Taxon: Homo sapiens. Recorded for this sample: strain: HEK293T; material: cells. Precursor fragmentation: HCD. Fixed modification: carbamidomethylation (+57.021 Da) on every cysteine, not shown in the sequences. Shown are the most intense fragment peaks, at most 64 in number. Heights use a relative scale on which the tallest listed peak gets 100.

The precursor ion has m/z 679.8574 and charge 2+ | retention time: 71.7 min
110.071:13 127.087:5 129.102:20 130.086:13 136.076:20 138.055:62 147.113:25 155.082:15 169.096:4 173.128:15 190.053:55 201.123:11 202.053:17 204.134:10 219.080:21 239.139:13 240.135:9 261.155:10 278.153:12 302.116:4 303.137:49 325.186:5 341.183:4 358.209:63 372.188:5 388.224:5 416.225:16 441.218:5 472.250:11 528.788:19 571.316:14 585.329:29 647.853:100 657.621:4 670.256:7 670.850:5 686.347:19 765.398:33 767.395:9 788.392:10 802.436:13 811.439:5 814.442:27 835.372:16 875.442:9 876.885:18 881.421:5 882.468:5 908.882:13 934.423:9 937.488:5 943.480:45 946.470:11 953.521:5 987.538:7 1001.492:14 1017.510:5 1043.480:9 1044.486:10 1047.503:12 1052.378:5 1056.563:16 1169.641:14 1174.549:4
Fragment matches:
647.853 → precursor-CH4SO++
358.209 → y4
190.053 → b1
303.137 → b2
943.480 → y9
585.329 → y11++
814.442 → y8
147.113 → y1
129.102 → y1-H2O
528.788 → y10++
686.347 → y7
1056.563 → y10
416.225 → b3
155.082 → int. PG
1169.641 → y11
571.316 → y6
1001.492 → b8
130.086 → y1-NH3
239.139 → b2-CH4SO
472.250 → y5
788.392 → b6
261.155 → y3
204.134 → y2
670.850 → precursor-H2O++
388.224 → a3
127.087 → int. PG-CO
341.183 → y4-NH3
Ranked matches: {"[+42.0106]-M[+15.9949]LLEKDVNPGGK": 0.99}
Modified residues: acetylation on the N-terminus and oxidation on M1; Formula: C58H99N15O20S; Monoisotopic mass: 1357.6912 Da; Precursor mass error: +6.7 ppm; Backbone bonds with an ion: 11 of 11; Species: Homo sapiens; Observed mass: 1357.700 Da; Residues whose order the peaks leave open: none